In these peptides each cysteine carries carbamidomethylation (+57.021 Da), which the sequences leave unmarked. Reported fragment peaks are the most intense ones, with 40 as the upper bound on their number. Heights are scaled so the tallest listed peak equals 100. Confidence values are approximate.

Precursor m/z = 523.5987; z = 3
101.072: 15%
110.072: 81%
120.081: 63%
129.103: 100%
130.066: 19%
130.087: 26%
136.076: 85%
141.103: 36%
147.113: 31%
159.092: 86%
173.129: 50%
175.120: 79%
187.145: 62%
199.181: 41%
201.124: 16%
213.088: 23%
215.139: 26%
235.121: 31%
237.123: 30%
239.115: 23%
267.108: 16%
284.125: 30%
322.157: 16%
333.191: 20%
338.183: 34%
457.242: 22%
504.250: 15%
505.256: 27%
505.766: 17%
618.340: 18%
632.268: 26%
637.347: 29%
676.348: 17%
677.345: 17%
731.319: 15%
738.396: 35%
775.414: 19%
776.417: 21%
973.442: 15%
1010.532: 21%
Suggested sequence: APDAIKDTFNYWK
Confidence: 90%
Molecular formula: C74H105N17O21; Calculated mass: 1567.7671 Da; Share of listed intensity explained: 36%; Bond coverage: 4 of 12; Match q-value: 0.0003; Protein match: Translation repressor/antiviral protein Ski3 (NCU09438, Q7S1X7); Protein positions: 806-818
Interpreted peaks:
y1: 147.113
y2: 333.191
y7: 973.442
b3: 284.125
y1-H2O: 129.103
y1-NH3: 130.087
a2: 141.103
immonium F: 120.081
immonium Y: 136.076
immonium W: 159.092

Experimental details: Species of origin: Neurospora crassa. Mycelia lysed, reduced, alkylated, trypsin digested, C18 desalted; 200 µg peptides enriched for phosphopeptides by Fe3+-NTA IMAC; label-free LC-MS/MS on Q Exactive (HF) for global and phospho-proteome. Sample conditions: strain: FGSC 2489; genotype: wild type; medium: Vogel's salts, pre-grown on 2% sucrose; treatment: D-xylose; dose: 2 mM; time: 2 minute. Digest: trypsin.